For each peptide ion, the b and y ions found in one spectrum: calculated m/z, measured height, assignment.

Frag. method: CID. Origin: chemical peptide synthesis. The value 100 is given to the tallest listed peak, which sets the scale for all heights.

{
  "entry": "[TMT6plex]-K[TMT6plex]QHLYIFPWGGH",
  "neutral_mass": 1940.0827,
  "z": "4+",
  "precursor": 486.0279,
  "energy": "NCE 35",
  "x": [414.597, 553.252, 621.392, 463.620, 694.926, 376.903, 426.776, 277.130, 564.850, 350.664, 700.320, 596.012, 456.199, 322.548, 813.404, 156.077, 587.428, 270.120, 557.997, 577.005, 284.853, 358.247, 407.206, 545.279, 613.809, 976.468, 452.228, 495.971, 213.098, 488.737],
  "intensity": [100, 95, 77, 69, 69, 60, 53, 42, 41, 24, 20, 19, 13, 12, 11, 10, 7, 5, 5, 4, 3, 3, 3, 3, 3, 3, 2, 2, 1, 1],
  "assignment": ["b6+++", "y5", "b6++", "b7+++", "b7++", "b5+++", "b3++", "y5++", "b5++", "y6++", "y6", "b11+++", "y4", "b4+++", "y7", "y1", "b1", "y3", "b9+++", "b10+++", "b3+++", "b2++", "y7++", "y9++", "y10++", "y8", "y11+++", "b8+++", "y2", "y8++"]
}

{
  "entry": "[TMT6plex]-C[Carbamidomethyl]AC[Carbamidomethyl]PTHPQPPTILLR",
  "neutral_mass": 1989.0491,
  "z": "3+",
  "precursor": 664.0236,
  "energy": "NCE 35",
  "x": [809.524, 956.428, 1034.636, 591.273, 405.266, 819.369, 621.269, 478.718, 800.935, 908.476, 469.295, 517.821, 712.472, 851.934, 586.351, 615.419, 795.392, 461.238, 527.244, 937.583, 1171.695, 639.800, 685.401, 1181.539, 390.201, 514.371, 738.850, 765.417, 356.739, 401.287, 718.321, 688.326],
  "intensity": [100, 43, 42, 40, 29, 29, 25, 18, 18, 13, 11, 11, 10, 10, 8, 6, 6, 5, 5, 5, 5, 4, 4, 4, 3, 3, 3, 3, 2, 2, 2, 1],
  "assignment": ["y7", "b6", "y9", "b8++", "y7++", "b5", "b3", "b6++", "y14++", "b14++", "y8++", "y9++", "y6", "b13++", "y10++", "y5", "b12++", "b2", "b7++", "y8", "y10", "b9++", "y12++", "b8", "b1", "y4", "b11++", "y13++", "y6++", "y3", "b4", "b10++"]
}

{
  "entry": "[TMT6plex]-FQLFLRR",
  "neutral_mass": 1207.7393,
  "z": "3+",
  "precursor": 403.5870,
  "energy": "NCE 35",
  "x": [517.821, 505.297, 618.381, 175.119, 444.304, 296.190, 591.373, 377.239, 765.450, 222.656, 331.220, 416.761, 878.534, 352.732, 704.457],
  "intensity": [100, 73, 53, 42, 23, 15, 15, 14, 11, 7, 7, 7, 6, 5, 1],
  "assignment": ["b6++", "b2", "b3", "y1", "y3", "y4++", "y4", "b1", "b4", "y3++", "y2", "y6++", "b5", "y5++", "y5"]
}